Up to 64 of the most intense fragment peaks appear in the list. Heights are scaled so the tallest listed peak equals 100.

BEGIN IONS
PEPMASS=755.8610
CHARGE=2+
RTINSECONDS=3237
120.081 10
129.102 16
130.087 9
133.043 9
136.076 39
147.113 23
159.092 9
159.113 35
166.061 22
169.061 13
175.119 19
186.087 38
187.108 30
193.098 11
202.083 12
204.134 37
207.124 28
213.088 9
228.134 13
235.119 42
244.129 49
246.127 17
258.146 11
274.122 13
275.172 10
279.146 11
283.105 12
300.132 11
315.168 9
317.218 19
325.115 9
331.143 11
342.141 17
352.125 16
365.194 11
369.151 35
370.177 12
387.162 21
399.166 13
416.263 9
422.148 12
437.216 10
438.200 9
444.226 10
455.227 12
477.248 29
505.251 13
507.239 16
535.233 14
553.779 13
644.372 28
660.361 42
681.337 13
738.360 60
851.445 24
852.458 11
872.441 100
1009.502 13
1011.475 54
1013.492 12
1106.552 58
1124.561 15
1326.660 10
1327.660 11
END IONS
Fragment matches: 147.113 = y(1) +K, 204.134 = y(2) +G, 317.218 = y(3) +I, 477.248 = y(4) +C[Carbamidomethyl], 681.337 = y(6) +GF, 738.360 = y(7) +G, 851.445 = y(8) +L, 1011.475 = y(9) +C[Carbamidomethyl], 1124.561 = y(10) +I, 186.087 = b(2) +AN, 300.132 = b(3) +N, 387.162 = b(4) +S, 129.102 = y(1)-H2O, 130.087 = y(1)-NH3, 187.108 = y(2)-NH3, 169.061 = b(2)-NH3, 283.105 = b(3)-NH3, 369.151 = b(4)-H2O, 228.134 = LGG internal, 315.168 = NSI internal, 331.143 = C[Carbamidomethyl]LG internal, 422.148 = GGFC[Carbamidomethyl] internal, 444.226 = IC[Carbamidomethyl]LG internal, 120.081 = imm(F), 133.043 = imm(C(cam))
Putative peptide: ANNSIC[Carbamidomethyl]LGGFC[Carbamidomethyl]IGK
Probability: 99%
Elemental formula: C63H103N19O20S2; Calculated monoisotopic mass: 1509.7068 Da; Explained intensity: 40%; Cleavages seen: 11 of 13; Species: Homo sapiens

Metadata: Sample organism: Homo sapiens. Conditions of this sample: clinical group: histologically normal; time: adult; material: monocytes; extract: basic reversed-phase peptide fractionation; method: basic reversed-phase fractionation, LTQ Orbitrap Elite; fraction: 19. How were the ions fragmented? By HCD.